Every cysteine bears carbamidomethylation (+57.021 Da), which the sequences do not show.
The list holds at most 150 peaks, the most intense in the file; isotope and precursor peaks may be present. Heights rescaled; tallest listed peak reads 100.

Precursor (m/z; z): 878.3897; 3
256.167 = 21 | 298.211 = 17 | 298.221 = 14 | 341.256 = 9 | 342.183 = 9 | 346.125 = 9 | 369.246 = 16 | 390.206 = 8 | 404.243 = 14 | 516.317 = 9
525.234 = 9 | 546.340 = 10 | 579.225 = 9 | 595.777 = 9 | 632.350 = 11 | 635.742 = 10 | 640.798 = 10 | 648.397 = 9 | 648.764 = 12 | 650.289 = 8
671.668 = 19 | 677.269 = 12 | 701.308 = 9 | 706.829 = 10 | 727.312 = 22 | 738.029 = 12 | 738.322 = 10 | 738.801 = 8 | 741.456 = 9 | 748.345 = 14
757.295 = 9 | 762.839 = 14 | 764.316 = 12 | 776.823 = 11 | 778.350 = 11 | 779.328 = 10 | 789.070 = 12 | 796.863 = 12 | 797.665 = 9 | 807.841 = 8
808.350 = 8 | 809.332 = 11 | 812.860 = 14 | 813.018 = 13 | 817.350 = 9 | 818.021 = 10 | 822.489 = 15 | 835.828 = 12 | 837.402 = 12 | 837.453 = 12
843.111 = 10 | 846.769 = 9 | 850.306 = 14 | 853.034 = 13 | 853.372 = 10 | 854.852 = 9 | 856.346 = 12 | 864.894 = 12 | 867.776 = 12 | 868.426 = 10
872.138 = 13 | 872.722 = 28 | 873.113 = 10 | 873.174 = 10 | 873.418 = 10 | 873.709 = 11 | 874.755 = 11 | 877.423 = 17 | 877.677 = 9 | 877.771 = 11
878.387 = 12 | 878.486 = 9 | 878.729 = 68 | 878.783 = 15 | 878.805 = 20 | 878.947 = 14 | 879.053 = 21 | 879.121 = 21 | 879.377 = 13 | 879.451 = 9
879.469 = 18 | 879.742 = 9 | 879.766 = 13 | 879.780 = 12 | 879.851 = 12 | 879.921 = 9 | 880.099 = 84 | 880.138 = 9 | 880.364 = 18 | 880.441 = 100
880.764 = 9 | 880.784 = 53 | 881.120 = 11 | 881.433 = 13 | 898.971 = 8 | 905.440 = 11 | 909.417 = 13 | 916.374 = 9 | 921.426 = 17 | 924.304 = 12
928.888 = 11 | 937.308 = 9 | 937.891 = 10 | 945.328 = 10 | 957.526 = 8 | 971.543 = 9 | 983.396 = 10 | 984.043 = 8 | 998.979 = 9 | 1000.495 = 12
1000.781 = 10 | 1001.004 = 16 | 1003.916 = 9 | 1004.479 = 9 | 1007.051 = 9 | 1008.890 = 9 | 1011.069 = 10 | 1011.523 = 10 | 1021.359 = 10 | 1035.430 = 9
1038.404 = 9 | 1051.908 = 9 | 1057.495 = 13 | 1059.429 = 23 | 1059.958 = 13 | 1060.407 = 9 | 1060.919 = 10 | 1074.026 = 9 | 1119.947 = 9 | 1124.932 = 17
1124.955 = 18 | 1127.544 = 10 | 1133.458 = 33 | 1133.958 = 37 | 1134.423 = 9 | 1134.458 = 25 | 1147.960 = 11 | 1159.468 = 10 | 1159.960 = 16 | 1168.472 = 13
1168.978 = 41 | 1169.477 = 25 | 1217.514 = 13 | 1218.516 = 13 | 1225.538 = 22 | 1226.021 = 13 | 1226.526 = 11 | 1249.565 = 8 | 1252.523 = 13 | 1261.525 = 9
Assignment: not identified

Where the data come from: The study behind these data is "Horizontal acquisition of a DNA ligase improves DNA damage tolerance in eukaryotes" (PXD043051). Species: Adineta vaga. Experimental condition: material: whole animal soluble protein extract. Protease for the digest: trypsin. The mass spectrometer was timsTOF Pro.